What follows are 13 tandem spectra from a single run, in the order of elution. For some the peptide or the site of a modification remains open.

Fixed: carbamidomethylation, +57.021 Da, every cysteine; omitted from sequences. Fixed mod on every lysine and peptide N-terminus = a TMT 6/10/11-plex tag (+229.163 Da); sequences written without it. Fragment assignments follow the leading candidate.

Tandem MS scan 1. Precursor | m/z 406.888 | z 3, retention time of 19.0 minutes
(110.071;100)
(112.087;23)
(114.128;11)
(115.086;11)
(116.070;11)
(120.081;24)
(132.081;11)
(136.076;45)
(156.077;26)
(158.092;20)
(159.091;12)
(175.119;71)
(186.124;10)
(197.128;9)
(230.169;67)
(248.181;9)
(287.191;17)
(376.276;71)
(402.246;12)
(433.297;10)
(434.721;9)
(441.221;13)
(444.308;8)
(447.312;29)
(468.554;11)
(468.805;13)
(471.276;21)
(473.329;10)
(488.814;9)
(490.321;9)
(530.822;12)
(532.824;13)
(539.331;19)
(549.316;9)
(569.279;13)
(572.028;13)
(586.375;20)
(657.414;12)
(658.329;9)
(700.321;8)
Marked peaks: no ion series assigned
Proposed sequence: none found

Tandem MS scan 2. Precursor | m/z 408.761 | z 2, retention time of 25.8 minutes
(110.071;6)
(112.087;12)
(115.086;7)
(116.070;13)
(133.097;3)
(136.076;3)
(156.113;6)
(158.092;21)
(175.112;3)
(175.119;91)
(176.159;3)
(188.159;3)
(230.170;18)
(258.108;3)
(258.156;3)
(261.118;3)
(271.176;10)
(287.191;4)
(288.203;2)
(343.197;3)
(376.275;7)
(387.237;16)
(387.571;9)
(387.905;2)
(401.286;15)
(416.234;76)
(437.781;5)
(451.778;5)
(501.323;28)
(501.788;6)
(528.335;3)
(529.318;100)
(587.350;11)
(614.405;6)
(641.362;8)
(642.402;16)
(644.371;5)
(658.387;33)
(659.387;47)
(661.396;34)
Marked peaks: no ion series assigned
Proposed sequence: no peptide assigned

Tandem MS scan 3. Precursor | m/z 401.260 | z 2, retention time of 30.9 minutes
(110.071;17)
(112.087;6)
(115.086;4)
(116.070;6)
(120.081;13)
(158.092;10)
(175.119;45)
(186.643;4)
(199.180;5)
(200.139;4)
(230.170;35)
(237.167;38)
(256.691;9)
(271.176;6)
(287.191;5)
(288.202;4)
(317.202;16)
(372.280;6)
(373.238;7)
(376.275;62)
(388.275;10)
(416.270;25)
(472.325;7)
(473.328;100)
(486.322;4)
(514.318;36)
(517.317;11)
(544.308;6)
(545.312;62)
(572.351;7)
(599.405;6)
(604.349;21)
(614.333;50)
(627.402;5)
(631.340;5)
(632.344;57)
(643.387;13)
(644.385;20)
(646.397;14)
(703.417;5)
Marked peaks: no ion series assigned
Proposed sequence: no peptide assigned

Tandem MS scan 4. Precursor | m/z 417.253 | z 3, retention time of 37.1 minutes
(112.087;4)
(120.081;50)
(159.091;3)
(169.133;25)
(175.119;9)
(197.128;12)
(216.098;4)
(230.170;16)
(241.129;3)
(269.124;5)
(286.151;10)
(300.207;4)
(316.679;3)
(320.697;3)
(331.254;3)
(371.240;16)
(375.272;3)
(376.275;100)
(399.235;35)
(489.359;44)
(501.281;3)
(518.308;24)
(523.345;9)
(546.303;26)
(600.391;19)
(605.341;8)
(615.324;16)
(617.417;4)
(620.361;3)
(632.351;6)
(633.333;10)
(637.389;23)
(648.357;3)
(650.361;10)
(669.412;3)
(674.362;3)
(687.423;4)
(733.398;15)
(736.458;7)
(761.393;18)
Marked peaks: Imm-R-NH3 112.09, int(SAG) 216.10, whole tag 230.17, y1 376.28, y2 489.36, a2 518.31, b2 546.30, y4-NH3 600.39, a3 605.34, b3-H2O 615.32, y4 617.42, b3 633.33, y5-NH3 687.42, a5 733.40, b5 761.39
Proposed sequence: CRSAGIK (50%)

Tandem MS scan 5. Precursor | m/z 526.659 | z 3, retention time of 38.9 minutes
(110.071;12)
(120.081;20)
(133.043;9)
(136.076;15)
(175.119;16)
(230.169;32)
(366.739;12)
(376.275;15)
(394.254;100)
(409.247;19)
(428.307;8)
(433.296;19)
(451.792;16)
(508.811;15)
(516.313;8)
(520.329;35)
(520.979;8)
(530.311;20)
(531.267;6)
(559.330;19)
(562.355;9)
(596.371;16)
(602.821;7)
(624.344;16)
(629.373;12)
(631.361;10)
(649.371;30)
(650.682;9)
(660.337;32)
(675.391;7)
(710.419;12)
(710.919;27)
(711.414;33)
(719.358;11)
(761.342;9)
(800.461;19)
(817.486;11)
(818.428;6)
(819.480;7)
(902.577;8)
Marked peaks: no ion series assigned
Proposed sequence: no reliable match

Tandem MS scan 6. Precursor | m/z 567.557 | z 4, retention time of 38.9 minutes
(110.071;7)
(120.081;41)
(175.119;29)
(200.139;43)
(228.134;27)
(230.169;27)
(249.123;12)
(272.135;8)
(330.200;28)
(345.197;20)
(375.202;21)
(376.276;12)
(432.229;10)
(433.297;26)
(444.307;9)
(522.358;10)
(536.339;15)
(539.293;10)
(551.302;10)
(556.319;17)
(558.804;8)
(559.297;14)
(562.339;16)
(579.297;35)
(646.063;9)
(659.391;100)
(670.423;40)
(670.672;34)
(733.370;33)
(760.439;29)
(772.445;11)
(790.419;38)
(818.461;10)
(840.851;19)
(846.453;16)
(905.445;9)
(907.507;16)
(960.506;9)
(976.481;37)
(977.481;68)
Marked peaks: no ion series assigned
Proposed sequence: unidentified

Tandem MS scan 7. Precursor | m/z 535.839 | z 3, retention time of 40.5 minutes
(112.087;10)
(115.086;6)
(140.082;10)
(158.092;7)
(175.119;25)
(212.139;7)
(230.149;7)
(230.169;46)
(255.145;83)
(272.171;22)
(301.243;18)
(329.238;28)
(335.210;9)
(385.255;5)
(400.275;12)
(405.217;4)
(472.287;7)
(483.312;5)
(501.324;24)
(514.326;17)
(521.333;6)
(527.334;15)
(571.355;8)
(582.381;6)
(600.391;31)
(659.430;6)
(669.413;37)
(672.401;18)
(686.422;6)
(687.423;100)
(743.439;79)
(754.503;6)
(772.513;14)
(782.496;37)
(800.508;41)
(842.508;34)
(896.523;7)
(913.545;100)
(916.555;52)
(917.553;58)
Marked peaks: no ion series assigned
Proposed sequence: no confident match
A peptide near this m/z would explain some peaks: VATVSLPR (2+, m/z 536.34): y1 175.12, y2 272.17, y3 385.26, b2 400.28, y4 472.29, b3 501.32, y5 571.36, b4 600.39, y6 672.40, b5 687.42, y7 743.44, b6 800.51

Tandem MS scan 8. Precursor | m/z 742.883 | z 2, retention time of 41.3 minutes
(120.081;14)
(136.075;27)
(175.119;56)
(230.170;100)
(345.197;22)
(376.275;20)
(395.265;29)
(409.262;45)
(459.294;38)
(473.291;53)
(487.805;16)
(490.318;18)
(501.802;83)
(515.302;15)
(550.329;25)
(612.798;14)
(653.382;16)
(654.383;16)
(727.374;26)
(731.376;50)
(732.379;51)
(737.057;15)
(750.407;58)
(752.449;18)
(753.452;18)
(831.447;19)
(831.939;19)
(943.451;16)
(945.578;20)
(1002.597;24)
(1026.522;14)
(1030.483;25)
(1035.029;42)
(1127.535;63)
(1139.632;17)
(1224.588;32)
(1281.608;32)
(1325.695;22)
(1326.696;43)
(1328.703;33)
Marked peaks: no ion series assigned
Proposed sequence: not identified
A peptide near this m/z would explain some peaks: KTEQGPPSSEYIFER (3+, m/z 742.73): y1 175.12, y5 727.37, y7 943.45, b4 945.58, b5 1002.60, y8 1030.48, y9 1127.54, y10 1224.59, y11 1281.61

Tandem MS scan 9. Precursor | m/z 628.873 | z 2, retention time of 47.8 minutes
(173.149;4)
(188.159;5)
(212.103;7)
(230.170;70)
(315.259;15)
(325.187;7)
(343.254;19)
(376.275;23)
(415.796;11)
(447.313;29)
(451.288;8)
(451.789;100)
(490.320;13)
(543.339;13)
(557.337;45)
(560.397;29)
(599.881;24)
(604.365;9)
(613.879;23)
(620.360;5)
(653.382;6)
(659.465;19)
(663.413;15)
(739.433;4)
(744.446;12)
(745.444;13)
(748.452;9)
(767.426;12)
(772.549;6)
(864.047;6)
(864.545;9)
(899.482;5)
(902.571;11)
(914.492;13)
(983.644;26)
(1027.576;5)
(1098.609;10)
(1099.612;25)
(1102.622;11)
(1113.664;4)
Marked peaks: whole tag 230.17, y1 376.28, y2 490.32, b3 543.34, prec-NH3++ 620.36, a5 739.43, b5 767.43
Proposed sequence: AIESHNK (25%); alternatively IAESHNK (20%)
The peaks leave doubt about the order of one residue pair.
Apparently also in the isolation window: LSKDPNIVIAK (3+, m/z 629.07): y2 447.31, y3 560.40, y4 659.47, y5 772.55, b4 902.57, y7 983.64, b6 1113.66

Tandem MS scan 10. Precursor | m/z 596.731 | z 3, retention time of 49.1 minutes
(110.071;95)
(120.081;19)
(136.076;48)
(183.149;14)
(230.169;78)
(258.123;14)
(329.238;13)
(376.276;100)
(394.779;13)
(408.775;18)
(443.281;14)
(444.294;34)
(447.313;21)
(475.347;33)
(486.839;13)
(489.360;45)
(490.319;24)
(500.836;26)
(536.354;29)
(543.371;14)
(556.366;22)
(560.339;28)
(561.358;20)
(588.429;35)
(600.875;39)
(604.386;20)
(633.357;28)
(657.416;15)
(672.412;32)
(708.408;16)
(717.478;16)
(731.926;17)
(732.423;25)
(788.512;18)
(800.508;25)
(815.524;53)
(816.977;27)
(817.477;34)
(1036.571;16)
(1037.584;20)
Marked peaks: whole tag 230.17, y1 376.28, b4++ 444.29, y2 489.36, b5++ 500.84, b6++ 536.35, y3 604.39, y5 788.51
Proposed sequence: GKRSLALDLK (80%)

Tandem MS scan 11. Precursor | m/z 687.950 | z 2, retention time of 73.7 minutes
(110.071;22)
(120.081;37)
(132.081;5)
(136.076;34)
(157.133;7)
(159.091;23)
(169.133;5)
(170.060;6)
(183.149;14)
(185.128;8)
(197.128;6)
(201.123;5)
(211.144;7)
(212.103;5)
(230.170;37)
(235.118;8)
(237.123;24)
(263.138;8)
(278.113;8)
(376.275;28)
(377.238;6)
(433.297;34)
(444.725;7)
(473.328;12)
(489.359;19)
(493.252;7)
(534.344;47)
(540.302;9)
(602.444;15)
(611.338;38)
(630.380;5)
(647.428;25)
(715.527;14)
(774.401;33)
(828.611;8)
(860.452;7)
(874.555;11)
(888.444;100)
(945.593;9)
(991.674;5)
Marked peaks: no ion series assigned
Proposed sequence: unassigned

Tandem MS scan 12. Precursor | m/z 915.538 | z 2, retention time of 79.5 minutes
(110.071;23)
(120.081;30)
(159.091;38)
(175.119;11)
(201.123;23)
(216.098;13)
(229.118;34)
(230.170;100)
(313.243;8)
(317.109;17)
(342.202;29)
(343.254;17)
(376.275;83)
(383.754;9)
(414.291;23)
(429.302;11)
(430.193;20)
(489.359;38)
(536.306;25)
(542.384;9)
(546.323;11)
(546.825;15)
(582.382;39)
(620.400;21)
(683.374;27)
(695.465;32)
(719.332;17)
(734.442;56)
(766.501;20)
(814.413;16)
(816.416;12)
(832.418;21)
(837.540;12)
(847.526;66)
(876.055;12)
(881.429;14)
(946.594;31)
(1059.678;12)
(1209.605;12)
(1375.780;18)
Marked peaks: no ion series assigned
Proposed sequence: no confident match

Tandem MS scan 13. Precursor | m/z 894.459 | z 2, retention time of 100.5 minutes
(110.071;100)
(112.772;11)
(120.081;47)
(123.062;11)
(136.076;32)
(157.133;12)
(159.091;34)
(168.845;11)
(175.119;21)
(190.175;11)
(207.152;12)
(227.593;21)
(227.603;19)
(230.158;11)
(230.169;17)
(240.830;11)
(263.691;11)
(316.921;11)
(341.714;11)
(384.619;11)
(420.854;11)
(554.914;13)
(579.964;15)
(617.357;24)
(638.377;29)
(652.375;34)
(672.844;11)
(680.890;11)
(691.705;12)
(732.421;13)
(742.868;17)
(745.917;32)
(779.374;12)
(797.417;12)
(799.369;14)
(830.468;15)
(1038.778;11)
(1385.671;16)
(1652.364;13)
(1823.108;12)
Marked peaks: no ion series assigned
Proposed sequence: no peptide assigned

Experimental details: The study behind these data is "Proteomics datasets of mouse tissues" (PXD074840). Taxonomy: Mus musculus. Experimental condition: strain: C57BL/6N; sex: male and female mixed in TMT set. Cleaved with trypsin. Setup: Orbitrap Exploris 240, HCD.